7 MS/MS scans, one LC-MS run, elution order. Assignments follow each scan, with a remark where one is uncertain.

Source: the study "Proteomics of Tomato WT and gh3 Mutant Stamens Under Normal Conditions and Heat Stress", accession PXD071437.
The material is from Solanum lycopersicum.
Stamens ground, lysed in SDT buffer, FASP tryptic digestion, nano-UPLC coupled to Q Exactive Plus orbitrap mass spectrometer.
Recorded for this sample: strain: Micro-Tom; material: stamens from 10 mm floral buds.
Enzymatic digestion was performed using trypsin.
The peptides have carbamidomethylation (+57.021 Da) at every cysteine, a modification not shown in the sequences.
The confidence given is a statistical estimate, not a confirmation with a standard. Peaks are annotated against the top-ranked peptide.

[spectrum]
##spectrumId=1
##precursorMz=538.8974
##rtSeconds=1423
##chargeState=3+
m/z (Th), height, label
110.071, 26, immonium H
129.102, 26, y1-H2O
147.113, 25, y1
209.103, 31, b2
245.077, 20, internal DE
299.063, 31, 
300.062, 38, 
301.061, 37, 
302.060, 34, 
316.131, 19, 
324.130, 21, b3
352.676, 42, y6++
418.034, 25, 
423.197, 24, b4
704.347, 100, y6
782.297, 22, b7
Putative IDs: {"HADVDEDEPETTEK": 0.90}
Modifications: none | Molecular formula: C65H99N17O31 | Calculated mass: 1613.6693 Da | Cleavages seen: 6 of 13 | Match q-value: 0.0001

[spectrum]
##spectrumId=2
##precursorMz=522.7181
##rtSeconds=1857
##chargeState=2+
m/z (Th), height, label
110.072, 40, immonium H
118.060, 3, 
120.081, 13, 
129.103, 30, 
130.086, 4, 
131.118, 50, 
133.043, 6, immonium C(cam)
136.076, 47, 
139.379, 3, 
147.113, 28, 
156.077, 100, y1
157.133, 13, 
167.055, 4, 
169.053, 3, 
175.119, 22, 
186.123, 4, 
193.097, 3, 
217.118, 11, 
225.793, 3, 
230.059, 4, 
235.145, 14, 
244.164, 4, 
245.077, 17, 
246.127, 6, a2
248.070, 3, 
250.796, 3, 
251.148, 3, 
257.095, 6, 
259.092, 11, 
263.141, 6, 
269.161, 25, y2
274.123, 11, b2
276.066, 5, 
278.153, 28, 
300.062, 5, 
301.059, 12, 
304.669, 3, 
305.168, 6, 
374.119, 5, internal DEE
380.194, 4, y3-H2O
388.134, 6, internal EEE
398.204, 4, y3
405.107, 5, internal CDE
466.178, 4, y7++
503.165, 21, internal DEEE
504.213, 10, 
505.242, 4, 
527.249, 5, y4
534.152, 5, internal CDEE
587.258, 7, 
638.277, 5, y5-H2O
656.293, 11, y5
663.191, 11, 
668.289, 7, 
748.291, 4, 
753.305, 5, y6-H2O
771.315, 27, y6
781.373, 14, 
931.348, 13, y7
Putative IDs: {"LCDEEEIH": 0.99}
Modifications: only the fixed ones | Molecular formula: C42H65N11O18S | Calculated mass: 1043.4230 Da | Cleavages seen: 7 of 7 | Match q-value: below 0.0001

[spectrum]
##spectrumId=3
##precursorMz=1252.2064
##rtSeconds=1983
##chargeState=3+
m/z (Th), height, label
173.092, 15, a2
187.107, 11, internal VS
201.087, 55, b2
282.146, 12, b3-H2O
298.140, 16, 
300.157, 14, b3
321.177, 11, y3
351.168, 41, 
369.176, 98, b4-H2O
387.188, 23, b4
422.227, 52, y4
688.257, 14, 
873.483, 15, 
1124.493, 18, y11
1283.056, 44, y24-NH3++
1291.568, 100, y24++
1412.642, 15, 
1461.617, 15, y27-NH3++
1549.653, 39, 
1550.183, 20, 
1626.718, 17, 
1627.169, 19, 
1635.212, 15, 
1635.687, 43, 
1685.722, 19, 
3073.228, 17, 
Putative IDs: {"EAVSVGDGTQNDPNEQQSEKNDSNSSGNEESVTSSK": 0.60}

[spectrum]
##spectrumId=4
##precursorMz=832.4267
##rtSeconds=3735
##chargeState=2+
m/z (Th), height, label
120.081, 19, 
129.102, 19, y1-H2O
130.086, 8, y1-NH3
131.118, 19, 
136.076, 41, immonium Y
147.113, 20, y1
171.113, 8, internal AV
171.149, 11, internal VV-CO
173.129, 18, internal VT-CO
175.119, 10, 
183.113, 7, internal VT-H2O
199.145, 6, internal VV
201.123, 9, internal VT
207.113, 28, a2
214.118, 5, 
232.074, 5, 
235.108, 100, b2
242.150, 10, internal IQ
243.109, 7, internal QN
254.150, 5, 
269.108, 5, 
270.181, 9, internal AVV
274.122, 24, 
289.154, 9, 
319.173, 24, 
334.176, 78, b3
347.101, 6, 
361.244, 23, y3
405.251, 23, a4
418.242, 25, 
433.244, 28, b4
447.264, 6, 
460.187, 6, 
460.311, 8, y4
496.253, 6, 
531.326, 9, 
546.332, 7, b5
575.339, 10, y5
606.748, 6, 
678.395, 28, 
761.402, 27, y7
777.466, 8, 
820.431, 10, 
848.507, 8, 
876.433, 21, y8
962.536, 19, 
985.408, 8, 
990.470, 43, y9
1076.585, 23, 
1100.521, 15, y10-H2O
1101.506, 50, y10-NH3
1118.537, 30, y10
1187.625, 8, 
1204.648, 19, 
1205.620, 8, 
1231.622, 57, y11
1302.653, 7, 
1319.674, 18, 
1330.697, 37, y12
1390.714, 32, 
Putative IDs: {"YAVVIQNDGEDVTIK": 0.99}
Modifications: none | Molecular formula: C73H118N18O26 | Calculated mass: 1662.8465 Da | Cleavages seen: 11 of 14 | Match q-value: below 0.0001

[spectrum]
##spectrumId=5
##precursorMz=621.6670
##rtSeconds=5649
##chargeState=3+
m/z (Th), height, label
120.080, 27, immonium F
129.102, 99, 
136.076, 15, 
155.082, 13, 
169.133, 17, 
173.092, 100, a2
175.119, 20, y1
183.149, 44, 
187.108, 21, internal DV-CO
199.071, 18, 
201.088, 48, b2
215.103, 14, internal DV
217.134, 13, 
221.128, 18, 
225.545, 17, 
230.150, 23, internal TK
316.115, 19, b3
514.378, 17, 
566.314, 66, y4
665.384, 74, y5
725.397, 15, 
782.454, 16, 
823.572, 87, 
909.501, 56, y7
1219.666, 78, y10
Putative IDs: {"AEDVTKPVNPFVFMLR": 0.90}
Modifications: none | Molecular formula: C86H135N21O23S | Calculated mass: 1861.9760 Da | Cleavages seen: 7 of 15 | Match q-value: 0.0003

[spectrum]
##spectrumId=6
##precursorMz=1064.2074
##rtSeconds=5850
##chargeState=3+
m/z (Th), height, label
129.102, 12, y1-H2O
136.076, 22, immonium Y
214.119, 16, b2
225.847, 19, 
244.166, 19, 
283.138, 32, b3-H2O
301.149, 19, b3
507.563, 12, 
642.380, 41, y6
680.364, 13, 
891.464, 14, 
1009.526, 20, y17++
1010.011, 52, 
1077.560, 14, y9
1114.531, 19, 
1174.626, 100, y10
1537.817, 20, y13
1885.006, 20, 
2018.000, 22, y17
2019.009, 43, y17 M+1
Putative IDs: {"VNSLTSIDTELPYGYYSLPFCKPLEGVK": 0.90}
Modifications: only the fixed ones | Molecular formula: C147H224N32O45S | Calculated mass: 3189.5944 Da | Cleavages seen: 7 of 27 | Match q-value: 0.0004

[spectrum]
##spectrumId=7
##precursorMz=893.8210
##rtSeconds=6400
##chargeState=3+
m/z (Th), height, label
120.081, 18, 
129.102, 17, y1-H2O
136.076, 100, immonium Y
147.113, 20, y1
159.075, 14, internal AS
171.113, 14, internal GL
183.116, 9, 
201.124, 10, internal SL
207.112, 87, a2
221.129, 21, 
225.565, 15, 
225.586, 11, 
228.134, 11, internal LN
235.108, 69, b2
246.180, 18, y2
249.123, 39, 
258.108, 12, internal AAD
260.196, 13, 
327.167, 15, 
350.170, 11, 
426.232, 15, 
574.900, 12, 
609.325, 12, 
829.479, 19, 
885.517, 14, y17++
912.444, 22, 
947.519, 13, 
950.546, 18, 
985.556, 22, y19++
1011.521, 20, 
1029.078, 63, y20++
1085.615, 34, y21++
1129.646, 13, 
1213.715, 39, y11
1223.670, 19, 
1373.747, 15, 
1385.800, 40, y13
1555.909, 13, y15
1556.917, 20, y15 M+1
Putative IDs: {"YASTSLSAELTGLTAADKEALNLLVK": 0.90}
Modifications: none | Molecular formula: C118H199N29O41 | Calculated mass: 2678.4378 Da | Cleavages seen: 10 of 25 | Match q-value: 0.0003